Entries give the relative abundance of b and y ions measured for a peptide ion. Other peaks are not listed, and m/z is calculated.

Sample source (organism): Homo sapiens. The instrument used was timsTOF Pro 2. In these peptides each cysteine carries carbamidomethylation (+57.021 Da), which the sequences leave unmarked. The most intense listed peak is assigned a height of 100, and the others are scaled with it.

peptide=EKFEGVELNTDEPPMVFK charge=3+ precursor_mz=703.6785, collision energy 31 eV
294.181 33 y2
345.676 64 b6++
359.701 46 y6++
393.250 30 y3
405.213 15 b3
523.761 36 b9++
524.290 30 y4
532.260 49 y9++
534.256 54 b4
574.285 33 b10++
589.282 31 y10++
591.277 54 b5
621.343 31 y5
631.799 35 b11++
690.346 43 b6
696.320 55 b12++
718.396 100 y6
788.390 11 y14++
819.388 59 b7
847.438 23 y7
908.427 60 b16++
932.472 24 b8
962.465 33 y8
1046.515 35 b9
1063.513 17 y9
1147.563 30 b10
1177.556 25 y10

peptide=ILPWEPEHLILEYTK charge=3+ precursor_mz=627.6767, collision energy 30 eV
411.224 54 y3
540.266 16 y4
621.840 67 y10++
653.350 41 y5
686.361 43 y11++
766.435 5 y6
779.401 60 y12++
827.927 100 y13++
879.519 75 y7
1016.578 35 y8
1115.588 27 b9

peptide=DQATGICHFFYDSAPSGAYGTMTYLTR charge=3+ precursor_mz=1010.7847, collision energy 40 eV
244.093 50 b2
553.271 67 y9++
709.343 100 y13++
728.304 45 b12++
784.402 56 y6
807.338 53 b14++
942.471 49 y8
963.410 55 b18++
1030.441 42 b9
1105.535 53 y9
1176.572 26 y10
1177.510 10 b10
1223.036 36 y21++
1240.020 32 b23++
1308.088 54 y23++
1394.131 18 y25++
1417.678 23 y13

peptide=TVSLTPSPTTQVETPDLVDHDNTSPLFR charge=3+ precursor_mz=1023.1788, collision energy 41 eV
401.239 62 b4
502.287 100 b5
686.372 48 b7
813.400 68 y14++
834.447 29 y7
928.445 70 y16++
1086.533 62 y9
1191.582 57 y21++
1235.098 63 y22++
1283.625 76 y23++

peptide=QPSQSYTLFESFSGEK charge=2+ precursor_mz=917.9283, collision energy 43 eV
313.151 65 b3
420.209 100 y4
441.209 75 b4
567.277 35 y5
654.309 33 y6
783.352 57 y7
905.436 70 b8
930.420 32 y8
1043.504 53 y9
1144.552 42 y10

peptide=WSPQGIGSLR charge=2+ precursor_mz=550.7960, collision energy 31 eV
288.203 82 y2
375.235 55 y3
432.257 51 y4
545.341 18 y5
602.362 53 y6
669.336 46 b6
730.421 62 y7
827.473 88 y8
914.505 100 y9

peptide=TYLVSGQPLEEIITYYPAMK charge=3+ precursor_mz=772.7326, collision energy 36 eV
265.118 84 b2
378.202 58 b3
446.243 52 y4
477.271 46 b4
564.303 43 b5
609.307 74 y5
621.324 57 b6
749.383 75 b7
772.370 33 y6
784.407 21 y13++
873.417 81 y7
959.520 51 b9
986.502 100 y8
1099.586 19 y9
1217.605 61 b11
1228.628 31 y10
1330.689 45 b12
1357.671 21 y11

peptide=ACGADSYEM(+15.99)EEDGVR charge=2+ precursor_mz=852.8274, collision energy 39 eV
575.278 79 y5
851.356 94 y7
854.299 79 b8
980.399 51 y8
1001.334 100 b9
1143.462 66 y9
1230.494 90 y10
1345.521 64 y11
1473.580 81 y13

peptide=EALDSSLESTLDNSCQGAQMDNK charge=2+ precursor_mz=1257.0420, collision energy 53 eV
516.230 66 b5
603.262 84 b6
635.282 66 y5
706.319 100 y6
716.346 74 b7
763.340 60 y7
845.389 41 b8
891.399 48 y8
1367.531 17 y12
1480.615 8 y13
1668.695 53 y15

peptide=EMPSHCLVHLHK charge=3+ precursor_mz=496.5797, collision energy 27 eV
284.172 75 y2
397.256 36 y3
522.282 100 y8++
534.315 63 y4
565.798 74 y9++
614.324 56 y10++
633.383 27 y5
746.467 17 y6
906.498 52 y7

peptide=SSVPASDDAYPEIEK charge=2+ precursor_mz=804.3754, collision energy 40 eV
276.155 62 y2
442.230 51 b5
529.262 60 b6
615.335 100 y5
778.398 51 y6
849.435 41 y7
1079.489 28 y9
1166.521 68 y10
1237.558 43 y11
1332.595 59 b13
1334.611 27 y12

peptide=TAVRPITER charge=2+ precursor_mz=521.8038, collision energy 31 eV
405.209 24 y3
428.262 39 b4
518.293 26 y4
615.346 100 y5
638.398 44 b6
739.446 37 b7
771.447 37 y6
868.489 56 b8

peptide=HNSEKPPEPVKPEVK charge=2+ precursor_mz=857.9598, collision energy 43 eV
246.181 75 y2
252.109 45 b2
339.141 55 b3
468.184 87 b4
472.277 50 y4
596.279 100 b5
600.372 50 y5
693.331 51 b6
796.493 44 y7
919.427 98 b8
1115.548 8 b10
1119.641 51 y10
1243.643 30 b11
1340.696 70 b12
1376.778 35 y12
1463.810 40 y13